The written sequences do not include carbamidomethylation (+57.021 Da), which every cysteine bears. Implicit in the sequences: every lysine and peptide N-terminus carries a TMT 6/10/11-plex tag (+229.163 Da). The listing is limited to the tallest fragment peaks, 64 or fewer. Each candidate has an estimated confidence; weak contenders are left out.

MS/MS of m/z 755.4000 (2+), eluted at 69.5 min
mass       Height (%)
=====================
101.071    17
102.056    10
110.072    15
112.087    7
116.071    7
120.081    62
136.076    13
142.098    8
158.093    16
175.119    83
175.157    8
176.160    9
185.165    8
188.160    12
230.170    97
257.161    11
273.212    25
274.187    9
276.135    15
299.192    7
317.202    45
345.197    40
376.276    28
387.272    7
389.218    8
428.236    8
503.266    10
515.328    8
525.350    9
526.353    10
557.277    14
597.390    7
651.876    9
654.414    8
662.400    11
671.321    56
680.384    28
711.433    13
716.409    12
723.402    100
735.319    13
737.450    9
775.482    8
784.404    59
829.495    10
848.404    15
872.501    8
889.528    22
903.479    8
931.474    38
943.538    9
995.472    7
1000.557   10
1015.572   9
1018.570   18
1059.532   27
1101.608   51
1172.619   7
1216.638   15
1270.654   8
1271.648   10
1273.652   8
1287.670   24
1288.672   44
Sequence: DM[Oxidation]ENLFQLVR
Probability correct: 99%
Other contenders: none in contention
Modifications: oxidation on M2 | Molecular formula: C63[13C]4H109N16[15N]O20S | Error: -0.4 ppm | Bonds covered: 9 of 9 | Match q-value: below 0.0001 | Source protein: ATP-dependent (S)-NAD(P)H-hydrate dehydratase (Naxd, Q9CZ42) | Taxon: Mus musculus | Observed mass: 1508.785 Da
Fragment assignments: 723.402: parent-CH4SO++, 230.170: tag ion, 175.119: y1, 120.081: immonium F, 784.404: b5-CH4SO, 671.321: b4-CH4SO, 1101.608: y9-CH4SO, 317.202: a1, 345.197: b1, 931.474: b6-CH4SO, 1059.532: b7-CH4SO, 889.528: y7, 1018.570: y8, 101.071: immonium Q, 158.093: y1-NH3, 848.404: b5, 557.277: b3-CH4SO, 735.319: b4, 662.400: y5, 257.161: y2-NH3, 102.056: immonium E, 1000.557: y8-H2O, 274.187: y2, 389.218: internal LFQ, 428.236: b2-CH4SO, 515.328: y4, 775.482: y6, 872.501: y7-NH3, 387.272: y3, 995.472: b6, 1172.619: b8-CH4SO, 112.087: immonium R-NH3

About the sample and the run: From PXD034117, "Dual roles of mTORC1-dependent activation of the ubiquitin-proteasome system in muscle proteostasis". Organism: Mus musculus. Experimental condition: material: skeletal muscle. The proteins were cleaved with trypsin. Spectra were acquired on Q Exactive HF.